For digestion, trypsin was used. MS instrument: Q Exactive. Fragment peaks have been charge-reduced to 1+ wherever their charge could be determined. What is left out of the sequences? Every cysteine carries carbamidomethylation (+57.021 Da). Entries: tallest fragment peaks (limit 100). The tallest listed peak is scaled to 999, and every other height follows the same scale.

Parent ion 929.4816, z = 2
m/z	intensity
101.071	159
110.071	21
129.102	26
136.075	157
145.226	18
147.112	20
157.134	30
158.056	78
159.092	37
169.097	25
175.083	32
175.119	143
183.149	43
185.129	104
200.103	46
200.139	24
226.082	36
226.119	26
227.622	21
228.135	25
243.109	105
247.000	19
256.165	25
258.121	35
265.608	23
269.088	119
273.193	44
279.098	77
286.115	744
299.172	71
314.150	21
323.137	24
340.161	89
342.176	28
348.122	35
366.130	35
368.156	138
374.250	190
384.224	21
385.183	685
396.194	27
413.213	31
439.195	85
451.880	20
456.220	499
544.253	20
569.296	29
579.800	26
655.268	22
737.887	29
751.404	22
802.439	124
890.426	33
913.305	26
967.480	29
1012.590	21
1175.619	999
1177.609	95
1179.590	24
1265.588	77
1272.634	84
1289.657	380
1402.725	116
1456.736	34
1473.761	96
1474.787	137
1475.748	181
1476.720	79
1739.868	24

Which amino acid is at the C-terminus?
Residue: arginine (R).

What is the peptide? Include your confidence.
[+43.0058]-NQVALNPQNTVFDAKR - fairly high

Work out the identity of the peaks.
- y10, 1175.619
- b2, 286.115
- b3, 385.183
- b4, 456.220
- y11, 1289.657
- y3, 374.250
- Imm-Q, 101.071
- y1, 175.119
- b3-17, 368.156
- b2-17, 269.088
- internal QN, 243.109
- internal AL, 185.129
- internal NPQ, 340.161
- b4-17, 439.195
- y11-17, 1272.634
- b1, 158.056
- internal QVA, 299.172
- a2, 258.121
- internal AL-28, 157.134
- y10-17^2, 579.800
- internal PQ, 226.119
- internal QV, 228.135
- internal AK, 200.139

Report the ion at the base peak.
m/z 1175.619 is labelled y10, which refers to the last 10 residues (PQNTVFDAKR), charge 1+.